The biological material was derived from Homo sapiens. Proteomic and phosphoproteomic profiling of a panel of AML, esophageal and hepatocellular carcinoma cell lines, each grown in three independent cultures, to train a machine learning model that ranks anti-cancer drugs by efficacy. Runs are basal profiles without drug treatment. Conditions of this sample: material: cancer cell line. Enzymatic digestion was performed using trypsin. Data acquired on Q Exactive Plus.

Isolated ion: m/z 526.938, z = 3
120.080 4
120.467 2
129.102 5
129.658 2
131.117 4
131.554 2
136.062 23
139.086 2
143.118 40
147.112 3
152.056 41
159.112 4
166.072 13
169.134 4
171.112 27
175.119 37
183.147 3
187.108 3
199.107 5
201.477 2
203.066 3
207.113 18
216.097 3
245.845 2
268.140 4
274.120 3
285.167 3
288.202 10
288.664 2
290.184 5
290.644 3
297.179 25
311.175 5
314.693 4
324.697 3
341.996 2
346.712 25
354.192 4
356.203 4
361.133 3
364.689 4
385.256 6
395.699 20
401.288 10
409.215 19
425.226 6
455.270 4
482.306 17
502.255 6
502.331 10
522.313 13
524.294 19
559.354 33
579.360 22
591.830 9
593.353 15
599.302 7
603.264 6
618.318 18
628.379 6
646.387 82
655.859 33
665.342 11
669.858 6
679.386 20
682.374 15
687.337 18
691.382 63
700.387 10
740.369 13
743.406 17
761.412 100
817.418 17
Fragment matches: 761.41 y7, 646.39 y6, 691.38 y13-H3PO4++, 143.12 a2, 175.12 y1, 655.86 y12-H3PO4++, 559.35 y5, 171.11 b2, 524.29 b5-H3PO4, 743.41 y7-H2O, 740.37 y13++, 502.33 y4, 401.29 y3, 288.20 y2, 591.83 y11-H3PO4++, 628.38 y6-H2O, 311.18 b6-H3PO4++, 455.27 b4, 356.20 internal AQR, 314.69 y6-H2O++, 203.07 internal DS, 361.13 internal DSGT, 285.17 internal QR
Match: VAQRS(ph)PVDSGTILR
How sure: 0.99
Competing matches: none
PTMs: phosphorylation on S5 | Calculated mass: 1577.7927 Da | Share of listed intensity explained: 53% | Protein: Centromere protein F (CENPF, P49454) | Residues whose order the peaks leave open: Q3-R4, S5-V7